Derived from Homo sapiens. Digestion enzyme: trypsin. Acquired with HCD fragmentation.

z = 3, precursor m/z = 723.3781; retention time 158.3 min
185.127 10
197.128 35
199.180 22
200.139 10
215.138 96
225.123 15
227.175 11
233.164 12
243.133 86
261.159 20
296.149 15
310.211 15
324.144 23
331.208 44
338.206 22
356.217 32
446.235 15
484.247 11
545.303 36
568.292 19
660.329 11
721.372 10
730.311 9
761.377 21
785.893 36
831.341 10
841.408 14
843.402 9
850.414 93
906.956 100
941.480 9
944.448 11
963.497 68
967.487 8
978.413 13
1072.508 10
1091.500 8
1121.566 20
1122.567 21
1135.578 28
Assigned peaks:
int(II-28)	199.180
a2	215.138
b2-18	225.123
int(II)	227.175
b2	243.133
y3	331.208
b3-18	338.206
b3	356.217
y4	446.235
y5	545.303
y6	660.329
y13^2	721.372
y7	761.377
y14^2	785.893
y15-18^2	841.408
y15^2	850.414
y16^2	906.956
y17^2	963.497
Best match: EIIIEERPGQELTDVN[Deamidated]GVR, 99%
PTMs: deamidation on N16 | Elemental formula: C92H154N26O34 | Theoretical neutral mass: 2167.1121 Da | Source protein: Methylthioribose-1-phosphate isomerase (MRI1, Q9BV20) | Position in protein: 294-312 | Neutral mass: 2167.112 Da | Order taken from the database: E1-I2, R7-L12, G17-R19